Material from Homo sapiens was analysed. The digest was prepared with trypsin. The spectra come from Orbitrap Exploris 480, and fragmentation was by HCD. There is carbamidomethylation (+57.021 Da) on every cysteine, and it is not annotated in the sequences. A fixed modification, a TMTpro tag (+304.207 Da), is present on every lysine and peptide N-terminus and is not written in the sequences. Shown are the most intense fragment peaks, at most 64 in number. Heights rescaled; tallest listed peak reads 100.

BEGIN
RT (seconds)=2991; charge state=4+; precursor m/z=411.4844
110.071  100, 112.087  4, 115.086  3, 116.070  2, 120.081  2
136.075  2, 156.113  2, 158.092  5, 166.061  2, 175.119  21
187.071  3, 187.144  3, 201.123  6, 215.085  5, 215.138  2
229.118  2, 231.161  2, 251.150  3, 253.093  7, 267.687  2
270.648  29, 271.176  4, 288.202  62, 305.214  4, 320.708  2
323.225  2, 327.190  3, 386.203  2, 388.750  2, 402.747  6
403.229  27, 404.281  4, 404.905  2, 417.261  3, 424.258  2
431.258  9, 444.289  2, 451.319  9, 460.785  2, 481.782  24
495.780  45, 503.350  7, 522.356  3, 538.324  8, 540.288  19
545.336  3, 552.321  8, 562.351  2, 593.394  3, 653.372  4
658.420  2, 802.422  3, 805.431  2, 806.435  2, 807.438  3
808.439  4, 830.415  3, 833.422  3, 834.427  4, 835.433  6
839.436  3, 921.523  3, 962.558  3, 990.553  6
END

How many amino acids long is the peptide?
It has 11 residues.

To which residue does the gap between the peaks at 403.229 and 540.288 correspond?
Here the gap is 137.059, a match for histidine (H) with its residue mass of 137.059.

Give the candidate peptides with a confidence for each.
RTLEGELHDLR [firm]

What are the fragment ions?
immonium H 110.071
immonium R-NH3 112.087
y(1)-NH3+ 158.092
y(1)+ 175.119
internal-EG 187.071
internal-TL-CO 187.144
internal-DL-CO 201.123
internal-TL 215.138
internal-DL 229.118
b(1)++ 231.161
internal-LH 251.150
internal-HD 253.093
y(4)++ 270.648
y(2)-NH3+ 271.176
y(2)+ 288.202
intact tag 305.214
y(5)++ 327.190
y(3)-NH3+ 386.203
b(4)++ 402.747
y(3)+ 403.229
b(5)++ 431.258
b(6)++ 495.780
y(4)+ 540.288
b(2)-NH3+ 545.336
b(7)++ 552.321
y(5)+ 653.372
b(3)-NH3+ 658.420
y(7)+ 839.436
a(6)+ 962.558
b(6)+ 990.553

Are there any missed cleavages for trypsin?
1, located after R1.